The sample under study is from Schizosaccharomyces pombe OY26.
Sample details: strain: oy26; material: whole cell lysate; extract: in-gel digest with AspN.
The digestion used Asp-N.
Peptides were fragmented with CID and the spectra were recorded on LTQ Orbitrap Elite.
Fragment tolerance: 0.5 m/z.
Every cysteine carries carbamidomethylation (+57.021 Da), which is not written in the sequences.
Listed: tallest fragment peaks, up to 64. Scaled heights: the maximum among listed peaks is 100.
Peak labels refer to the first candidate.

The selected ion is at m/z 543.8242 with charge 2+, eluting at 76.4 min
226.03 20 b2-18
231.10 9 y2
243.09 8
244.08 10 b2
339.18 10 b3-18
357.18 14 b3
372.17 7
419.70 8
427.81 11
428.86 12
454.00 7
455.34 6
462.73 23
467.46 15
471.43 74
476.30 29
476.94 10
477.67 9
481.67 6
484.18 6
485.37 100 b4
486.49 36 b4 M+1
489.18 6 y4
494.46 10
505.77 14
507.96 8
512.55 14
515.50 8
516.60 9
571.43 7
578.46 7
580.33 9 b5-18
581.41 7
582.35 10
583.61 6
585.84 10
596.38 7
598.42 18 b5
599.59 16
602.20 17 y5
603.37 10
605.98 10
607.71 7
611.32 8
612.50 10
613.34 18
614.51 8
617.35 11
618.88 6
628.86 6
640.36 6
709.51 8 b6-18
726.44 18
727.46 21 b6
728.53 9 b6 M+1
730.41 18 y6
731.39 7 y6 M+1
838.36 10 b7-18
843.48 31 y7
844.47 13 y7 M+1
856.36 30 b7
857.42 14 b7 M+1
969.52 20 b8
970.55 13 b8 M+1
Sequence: DKLKIEELV (99%)
Formula: C49H87N11O16 | Theoretical neutral mass: 1085.6332 Da | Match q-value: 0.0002 | Source protein: ATP phosphoribosyltransferase (his1, P40373) | Protein positions: 90-98 | Organism: Schizosaccharomyces pombe | Residues the ladder does not order: D1-K2